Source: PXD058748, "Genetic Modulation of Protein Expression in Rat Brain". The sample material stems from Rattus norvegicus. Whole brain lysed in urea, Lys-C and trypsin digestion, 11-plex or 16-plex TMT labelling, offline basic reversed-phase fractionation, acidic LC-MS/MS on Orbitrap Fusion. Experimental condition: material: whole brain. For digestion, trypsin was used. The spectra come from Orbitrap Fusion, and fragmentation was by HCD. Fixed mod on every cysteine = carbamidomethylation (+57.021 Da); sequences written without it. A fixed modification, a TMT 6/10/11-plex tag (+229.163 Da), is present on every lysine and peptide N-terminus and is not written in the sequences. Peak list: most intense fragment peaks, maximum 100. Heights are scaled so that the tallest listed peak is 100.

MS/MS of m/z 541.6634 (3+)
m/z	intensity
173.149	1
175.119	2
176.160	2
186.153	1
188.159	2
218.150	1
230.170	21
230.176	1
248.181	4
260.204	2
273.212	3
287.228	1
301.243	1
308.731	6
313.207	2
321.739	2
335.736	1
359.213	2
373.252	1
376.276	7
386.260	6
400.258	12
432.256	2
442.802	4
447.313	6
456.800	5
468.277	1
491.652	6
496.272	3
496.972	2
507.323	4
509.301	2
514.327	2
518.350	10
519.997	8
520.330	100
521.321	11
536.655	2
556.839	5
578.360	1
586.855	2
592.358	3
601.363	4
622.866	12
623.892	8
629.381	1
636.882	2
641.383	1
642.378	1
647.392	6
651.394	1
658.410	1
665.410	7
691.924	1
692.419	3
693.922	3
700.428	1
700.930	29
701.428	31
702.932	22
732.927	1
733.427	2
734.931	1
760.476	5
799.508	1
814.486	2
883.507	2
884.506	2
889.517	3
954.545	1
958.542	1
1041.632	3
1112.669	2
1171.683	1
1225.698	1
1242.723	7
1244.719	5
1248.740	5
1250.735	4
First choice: M(+15.99)KELEAAK
Estimated probability: 90%
Modified residues: oxidation on M1
Formula: C63[13C]12H130N13[15N]3O20S
Monoisotopic mass: 1621.9682 Da
Backbone bonds with an ion: 7 of 7
Species: Rattus norvegicus
Stretches of unproven order: none
Interpreted peaks: 520.33 = p-CH4SO^3; 230.17 = whole tag; 518.35 = y3; 623.89 = y7^2; 376.28 = y1; 447.31 = y2; 647.39 = y4; 760.48 = y5; 1041.63 = b5-CH4SO; 889.52 = y6; 1112.67 = b6-CH4SO; 432.26 = b3^2; 629.38 = y4-H2O; 799.51 = b3-CH4SO